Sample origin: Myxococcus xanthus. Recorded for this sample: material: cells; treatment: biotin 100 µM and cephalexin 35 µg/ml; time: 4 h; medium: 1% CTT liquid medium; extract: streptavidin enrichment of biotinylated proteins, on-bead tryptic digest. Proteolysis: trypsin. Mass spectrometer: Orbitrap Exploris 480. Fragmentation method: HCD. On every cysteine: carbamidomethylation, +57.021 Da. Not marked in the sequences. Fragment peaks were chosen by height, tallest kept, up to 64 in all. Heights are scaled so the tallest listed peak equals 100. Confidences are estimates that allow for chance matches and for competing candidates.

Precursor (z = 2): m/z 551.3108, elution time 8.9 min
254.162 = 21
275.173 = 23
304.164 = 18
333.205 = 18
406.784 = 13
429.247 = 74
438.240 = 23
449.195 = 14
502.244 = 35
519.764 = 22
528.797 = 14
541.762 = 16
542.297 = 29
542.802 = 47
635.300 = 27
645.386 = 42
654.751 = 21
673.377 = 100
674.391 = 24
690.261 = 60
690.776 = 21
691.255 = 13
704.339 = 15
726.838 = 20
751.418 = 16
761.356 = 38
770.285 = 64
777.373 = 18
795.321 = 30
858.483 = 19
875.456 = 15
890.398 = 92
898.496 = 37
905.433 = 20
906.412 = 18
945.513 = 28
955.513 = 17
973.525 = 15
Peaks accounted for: 254.16 is b2, 275.17 is y3, 333.21 is b3-H2O, 429.25 is y5, 542.80 is parent-NH3^2, 645.39 is a7, 673.38 is b7, 751.42 is y9, 898.50 is b10, 945.51 is y11, 955.51 is b11
Suggested sequence: RPPPPGAPGAGK (99%)
Chemical formula: C49H80N16O13 | Theoretical neutral mass: 1100.6091 Da | Precursor error: -1.8 ppm | Share of listed intensity explained: 37% | Cleavages seen: 7 of 11 | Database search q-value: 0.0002 | Protein: Translation initiation factor IF-3 (infC, P48516) | Position in protein: 198-209 | Order not fixed by the main ion series: P4-A7, P8-G9